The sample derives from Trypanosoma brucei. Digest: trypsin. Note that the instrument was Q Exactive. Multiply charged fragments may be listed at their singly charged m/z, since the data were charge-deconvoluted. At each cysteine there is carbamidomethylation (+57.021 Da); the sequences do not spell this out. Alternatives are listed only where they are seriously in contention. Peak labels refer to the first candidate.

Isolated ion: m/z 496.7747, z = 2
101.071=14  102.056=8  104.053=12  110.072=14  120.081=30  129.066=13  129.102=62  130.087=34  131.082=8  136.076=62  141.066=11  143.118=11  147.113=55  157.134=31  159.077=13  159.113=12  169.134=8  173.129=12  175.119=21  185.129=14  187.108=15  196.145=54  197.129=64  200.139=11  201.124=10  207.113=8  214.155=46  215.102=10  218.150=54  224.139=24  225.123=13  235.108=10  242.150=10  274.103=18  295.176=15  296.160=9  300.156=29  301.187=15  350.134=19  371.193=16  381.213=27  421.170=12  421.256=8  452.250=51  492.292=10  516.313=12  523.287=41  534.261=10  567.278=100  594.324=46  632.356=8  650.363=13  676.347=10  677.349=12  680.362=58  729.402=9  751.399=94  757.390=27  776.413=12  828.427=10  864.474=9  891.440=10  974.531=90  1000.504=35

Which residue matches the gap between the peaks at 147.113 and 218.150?
For a gap of 71.037, the match is alanine (A), with residue mass 71.037.

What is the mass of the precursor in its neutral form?
991.535 Da; that is (m/z − 1.00728) times 2.

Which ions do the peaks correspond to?
y5 567.278 | y7 751.399 | y1-18 129.102 | immonium Y 136.076 | y6 680.362 | y1 147.113 | y2 218.150 | y4 452.250 | b6-18 594.324 | a2 214.155 | b5-18 523.287 | y1-17 130.087 | int. LA-28 157.134 | int. ALD 300.156 | y3 381.213 | b7-18 757.390 | b2-18 224.139 | int. DAY 350.134 | int. ALDA 371.193 | b3-18 295.176 | int. LA 185.129 | a1 101.071 | b2-17 225.123 | int. DAYA 421.170 | y2-18 200.139 | b2 242.150 | y2-17 201.124 | int. AY 235.108 | b8-18 828.427 | b3-17 296.160 | int. AY-28 207.113

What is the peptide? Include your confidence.
1) QLALDAYAK (near certain)